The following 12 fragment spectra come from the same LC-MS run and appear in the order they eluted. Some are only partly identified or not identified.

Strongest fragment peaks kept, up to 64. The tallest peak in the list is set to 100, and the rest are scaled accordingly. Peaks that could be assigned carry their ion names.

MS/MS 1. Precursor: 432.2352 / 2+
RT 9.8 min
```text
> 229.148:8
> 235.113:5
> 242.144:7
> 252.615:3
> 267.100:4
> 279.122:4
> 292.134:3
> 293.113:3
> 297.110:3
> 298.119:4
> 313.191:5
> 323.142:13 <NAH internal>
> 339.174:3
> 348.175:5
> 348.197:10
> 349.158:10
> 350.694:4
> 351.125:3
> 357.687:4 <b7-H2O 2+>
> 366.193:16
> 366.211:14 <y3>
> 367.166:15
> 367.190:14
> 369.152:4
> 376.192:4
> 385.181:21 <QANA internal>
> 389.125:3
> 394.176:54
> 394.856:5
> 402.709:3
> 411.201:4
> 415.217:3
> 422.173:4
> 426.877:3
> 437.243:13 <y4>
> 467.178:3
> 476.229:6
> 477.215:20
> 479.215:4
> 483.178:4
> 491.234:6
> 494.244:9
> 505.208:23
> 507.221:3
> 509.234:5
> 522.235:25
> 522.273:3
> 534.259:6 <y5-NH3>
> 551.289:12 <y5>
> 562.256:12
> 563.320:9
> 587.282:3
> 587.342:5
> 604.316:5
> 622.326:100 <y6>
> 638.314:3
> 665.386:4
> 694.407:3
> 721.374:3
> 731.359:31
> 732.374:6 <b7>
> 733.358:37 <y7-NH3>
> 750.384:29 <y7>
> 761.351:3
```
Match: LQANAHPI
Confidence: 0.99
Specificity: one end was not made by the enzyme

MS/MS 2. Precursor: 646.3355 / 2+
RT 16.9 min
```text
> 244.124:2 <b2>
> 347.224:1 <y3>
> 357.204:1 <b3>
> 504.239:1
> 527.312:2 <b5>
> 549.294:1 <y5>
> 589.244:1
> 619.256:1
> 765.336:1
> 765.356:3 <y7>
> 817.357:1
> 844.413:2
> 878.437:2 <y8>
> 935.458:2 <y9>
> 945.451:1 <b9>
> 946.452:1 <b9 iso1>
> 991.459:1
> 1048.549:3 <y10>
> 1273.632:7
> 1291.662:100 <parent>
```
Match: KDLGITDSDISK
Confidence: 0.90
Specificity: one end was not made by the enzyme

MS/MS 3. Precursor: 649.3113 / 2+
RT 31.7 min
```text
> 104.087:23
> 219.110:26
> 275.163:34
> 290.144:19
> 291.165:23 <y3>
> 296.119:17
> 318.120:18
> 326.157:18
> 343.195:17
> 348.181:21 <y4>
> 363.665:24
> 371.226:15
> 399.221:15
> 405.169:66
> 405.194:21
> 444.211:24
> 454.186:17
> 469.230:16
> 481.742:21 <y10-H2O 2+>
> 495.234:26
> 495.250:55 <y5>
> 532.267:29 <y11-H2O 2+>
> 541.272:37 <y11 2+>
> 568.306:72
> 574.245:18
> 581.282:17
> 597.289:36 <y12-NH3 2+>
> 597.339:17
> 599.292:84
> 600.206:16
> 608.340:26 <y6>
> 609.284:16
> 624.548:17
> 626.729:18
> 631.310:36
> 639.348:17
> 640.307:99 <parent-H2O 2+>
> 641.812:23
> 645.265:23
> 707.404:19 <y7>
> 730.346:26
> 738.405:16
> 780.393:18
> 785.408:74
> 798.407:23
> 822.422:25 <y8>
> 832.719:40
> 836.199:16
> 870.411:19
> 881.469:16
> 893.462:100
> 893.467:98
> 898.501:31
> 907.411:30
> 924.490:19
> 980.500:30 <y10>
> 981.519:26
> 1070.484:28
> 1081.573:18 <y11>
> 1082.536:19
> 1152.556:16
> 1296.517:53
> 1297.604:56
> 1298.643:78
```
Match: SETGTDVLFGSGK
Confidence: 0.99
Specificity: one end was not made by the enzyme

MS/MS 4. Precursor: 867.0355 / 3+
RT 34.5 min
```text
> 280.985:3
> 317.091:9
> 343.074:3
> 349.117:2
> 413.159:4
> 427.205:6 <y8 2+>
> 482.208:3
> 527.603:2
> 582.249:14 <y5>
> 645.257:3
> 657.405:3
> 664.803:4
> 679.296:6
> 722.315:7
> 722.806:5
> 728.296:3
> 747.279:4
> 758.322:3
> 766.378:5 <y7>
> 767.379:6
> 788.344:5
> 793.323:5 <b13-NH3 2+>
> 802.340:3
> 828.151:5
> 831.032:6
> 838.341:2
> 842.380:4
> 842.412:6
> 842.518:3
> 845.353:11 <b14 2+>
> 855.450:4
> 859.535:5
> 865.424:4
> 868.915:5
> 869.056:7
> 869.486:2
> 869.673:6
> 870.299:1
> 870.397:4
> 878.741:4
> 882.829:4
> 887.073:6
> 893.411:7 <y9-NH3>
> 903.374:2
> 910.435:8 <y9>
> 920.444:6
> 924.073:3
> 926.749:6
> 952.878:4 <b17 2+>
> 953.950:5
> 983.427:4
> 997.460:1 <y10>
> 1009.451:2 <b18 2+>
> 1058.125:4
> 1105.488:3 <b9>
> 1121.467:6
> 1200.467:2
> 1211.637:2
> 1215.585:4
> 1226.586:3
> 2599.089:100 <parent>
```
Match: LDNPYTHTYSYSC[+57.0215]SGSAITC[+57.0215]SSK
Confidence: 0.90
Protein match: Phospholipase A2 (PLA2G1B, P04054) | Specificity: one end was not made by the enzyme

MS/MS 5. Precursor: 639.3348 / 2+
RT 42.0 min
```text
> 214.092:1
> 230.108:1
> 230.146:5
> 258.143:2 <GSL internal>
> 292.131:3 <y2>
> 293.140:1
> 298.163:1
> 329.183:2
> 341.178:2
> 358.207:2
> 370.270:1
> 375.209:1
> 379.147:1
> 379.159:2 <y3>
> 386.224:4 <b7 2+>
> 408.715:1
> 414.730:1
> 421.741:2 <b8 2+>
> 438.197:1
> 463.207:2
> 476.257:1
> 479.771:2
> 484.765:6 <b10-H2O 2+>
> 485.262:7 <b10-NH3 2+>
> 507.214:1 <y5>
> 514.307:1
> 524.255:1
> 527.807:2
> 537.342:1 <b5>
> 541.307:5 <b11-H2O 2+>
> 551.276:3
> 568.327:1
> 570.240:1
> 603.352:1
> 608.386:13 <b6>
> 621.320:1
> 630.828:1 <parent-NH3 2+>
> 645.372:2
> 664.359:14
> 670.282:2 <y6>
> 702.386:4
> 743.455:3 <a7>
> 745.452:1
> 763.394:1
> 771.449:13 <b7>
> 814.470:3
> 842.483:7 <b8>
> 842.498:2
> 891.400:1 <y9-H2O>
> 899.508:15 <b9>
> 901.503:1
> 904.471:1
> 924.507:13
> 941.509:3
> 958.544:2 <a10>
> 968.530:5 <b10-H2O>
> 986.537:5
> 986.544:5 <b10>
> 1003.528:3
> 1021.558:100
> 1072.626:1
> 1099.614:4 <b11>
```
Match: LRVPAAYAGSLC[+57.0215]
Confidence: 0.99
Protein match: IgGFc-binding protein (FCGBP, Q9Y6R7) | Specificity: one end was not made by the enzyme

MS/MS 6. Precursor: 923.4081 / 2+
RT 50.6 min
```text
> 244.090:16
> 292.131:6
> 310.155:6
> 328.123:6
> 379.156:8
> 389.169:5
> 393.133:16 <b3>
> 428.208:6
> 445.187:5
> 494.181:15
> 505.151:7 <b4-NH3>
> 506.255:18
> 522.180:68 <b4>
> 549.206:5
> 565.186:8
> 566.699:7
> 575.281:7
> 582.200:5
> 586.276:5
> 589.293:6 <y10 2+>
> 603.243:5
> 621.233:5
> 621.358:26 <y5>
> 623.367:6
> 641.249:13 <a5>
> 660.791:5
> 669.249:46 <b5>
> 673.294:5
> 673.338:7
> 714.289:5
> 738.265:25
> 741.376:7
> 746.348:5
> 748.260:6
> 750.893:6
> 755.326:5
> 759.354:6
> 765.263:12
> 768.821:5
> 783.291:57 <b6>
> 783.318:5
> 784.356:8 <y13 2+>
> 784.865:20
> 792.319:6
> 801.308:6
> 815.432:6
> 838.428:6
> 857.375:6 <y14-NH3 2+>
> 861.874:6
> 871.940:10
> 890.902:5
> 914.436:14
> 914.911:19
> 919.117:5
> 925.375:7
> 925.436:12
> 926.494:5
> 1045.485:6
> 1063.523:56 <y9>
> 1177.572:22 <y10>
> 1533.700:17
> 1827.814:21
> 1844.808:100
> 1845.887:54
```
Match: DYNEFNPETDPYITK
Confidence: 0.75

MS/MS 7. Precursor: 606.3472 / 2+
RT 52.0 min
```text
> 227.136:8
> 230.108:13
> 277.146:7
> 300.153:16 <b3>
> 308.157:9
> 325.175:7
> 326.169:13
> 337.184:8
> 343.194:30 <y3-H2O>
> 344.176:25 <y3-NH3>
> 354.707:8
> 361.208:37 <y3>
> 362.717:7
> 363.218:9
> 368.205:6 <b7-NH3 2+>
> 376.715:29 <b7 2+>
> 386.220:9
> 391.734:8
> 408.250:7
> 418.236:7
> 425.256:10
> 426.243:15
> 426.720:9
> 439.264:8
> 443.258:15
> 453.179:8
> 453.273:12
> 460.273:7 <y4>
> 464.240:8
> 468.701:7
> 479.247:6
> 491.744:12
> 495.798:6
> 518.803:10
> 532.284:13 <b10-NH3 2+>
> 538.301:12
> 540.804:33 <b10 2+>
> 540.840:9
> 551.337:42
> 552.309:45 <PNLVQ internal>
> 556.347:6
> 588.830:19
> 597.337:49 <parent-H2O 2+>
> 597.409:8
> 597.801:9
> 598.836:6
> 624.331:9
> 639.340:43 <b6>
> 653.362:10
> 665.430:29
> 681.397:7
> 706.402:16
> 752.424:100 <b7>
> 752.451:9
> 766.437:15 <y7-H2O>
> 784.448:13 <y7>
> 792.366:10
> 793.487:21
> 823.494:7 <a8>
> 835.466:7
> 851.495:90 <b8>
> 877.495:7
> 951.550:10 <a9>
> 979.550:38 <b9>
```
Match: DALKPNLVQTL
Confidence: 0.75
Could also be: DAIKPNLVQTI, 0.25

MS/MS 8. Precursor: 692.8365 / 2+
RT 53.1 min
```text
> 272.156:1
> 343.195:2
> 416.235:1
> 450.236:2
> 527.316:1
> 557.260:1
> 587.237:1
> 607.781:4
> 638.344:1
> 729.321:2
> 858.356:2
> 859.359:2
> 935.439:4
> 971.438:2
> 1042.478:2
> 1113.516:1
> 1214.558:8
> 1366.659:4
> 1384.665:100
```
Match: not identified

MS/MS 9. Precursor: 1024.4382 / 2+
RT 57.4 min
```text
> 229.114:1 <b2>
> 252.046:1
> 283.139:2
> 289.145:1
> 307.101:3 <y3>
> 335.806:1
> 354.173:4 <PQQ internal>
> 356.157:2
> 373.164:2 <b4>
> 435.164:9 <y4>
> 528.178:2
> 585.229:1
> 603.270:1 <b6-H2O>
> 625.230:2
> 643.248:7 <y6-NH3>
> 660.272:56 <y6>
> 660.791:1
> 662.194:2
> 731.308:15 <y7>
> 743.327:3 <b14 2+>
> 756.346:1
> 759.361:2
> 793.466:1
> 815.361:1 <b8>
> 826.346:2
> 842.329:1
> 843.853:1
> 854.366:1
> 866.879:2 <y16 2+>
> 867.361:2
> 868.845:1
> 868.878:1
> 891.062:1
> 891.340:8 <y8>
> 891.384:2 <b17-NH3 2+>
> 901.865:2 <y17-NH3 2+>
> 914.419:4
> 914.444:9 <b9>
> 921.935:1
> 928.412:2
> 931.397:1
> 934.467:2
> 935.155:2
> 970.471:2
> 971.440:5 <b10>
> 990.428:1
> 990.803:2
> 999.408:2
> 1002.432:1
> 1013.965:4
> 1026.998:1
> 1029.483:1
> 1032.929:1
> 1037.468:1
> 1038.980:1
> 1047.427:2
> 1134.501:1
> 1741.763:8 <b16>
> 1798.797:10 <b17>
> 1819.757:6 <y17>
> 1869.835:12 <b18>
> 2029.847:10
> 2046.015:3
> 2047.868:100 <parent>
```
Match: DISGFTHGVGWC[+57.0215]APQQGAC[+57.0215]
Confidence: 0.99
Specificity: one end was not made by the enzyme

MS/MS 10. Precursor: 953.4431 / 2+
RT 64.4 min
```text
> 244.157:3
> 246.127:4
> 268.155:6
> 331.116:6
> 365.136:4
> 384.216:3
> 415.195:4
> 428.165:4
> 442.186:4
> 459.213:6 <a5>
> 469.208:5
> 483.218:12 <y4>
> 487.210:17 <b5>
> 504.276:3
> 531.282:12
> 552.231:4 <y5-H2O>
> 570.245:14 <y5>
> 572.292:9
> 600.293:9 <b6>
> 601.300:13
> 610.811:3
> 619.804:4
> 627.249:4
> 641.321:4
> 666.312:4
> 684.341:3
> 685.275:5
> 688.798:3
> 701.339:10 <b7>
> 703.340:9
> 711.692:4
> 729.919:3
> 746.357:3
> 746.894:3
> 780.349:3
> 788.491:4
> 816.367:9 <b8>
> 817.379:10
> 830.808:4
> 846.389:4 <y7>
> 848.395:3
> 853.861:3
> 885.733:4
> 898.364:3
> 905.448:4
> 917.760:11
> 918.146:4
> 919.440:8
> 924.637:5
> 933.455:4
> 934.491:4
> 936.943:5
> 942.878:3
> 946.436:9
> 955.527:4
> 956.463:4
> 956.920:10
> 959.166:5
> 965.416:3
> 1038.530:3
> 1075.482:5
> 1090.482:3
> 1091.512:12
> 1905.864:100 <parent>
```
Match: SENGVITDPFYLSPEHT
Confidence: 0.90
Specificity: one end was not made by the enzyme

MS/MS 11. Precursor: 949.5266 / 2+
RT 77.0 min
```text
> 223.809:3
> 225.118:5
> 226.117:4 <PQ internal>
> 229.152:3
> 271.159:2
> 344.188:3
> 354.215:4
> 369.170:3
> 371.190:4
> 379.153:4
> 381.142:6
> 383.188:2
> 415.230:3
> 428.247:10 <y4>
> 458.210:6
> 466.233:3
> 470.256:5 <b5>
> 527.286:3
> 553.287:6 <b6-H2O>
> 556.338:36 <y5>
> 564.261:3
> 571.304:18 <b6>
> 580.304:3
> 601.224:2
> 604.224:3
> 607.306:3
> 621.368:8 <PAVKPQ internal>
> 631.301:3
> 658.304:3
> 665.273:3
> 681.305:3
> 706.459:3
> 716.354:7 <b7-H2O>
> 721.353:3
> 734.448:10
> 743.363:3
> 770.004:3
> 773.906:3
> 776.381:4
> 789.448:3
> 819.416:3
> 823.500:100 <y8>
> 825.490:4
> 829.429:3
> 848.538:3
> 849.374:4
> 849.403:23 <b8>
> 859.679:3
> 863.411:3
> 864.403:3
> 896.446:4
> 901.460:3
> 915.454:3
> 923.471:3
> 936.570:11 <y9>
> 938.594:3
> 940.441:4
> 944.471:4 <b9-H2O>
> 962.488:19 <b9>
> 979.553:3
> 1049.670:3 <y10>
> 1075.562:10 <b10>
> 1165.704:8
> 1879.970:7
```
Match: AIVDATYDLIPAVKPQIA
Confidence: 0.90
Specificity: one end was not made by the enzyme

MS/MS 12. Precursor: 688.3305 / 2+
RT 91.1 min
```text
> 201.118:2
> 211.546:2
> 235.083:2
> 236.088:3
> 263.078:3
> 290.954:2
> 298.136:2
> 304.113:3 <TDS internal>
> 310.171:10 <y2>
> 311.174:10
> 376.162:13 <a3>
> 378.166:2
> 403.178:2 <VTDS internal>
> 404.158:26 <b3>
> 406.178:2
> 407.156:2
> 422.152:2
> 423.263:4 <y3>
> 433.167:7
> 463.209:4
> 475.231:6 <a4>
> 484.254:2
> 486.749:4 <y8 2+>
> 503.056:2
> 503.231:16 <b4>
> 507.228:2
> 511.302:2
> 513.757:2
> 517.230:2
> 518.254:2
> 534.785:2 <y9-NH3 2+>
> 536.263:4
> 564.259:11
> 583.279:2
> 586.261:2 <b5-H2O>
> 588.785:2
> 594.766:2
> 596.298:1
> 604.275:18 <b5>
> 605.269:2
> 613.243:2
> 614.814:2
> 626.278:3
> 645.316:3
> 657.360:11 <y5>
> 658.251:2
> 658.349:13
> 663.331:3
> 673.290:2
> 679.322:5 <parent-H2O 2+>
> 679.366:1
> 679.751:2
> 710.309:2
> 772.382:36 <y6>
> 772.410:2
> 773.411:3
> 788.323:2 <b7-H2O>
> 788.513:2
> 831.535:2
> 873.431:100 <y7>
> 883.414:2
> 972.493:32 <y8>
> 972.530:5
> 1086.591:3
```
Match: C[+39.9949]FIVTDSFLYK
Confidence: 0.70

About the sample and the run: The enzyme used for digestion was trypsin.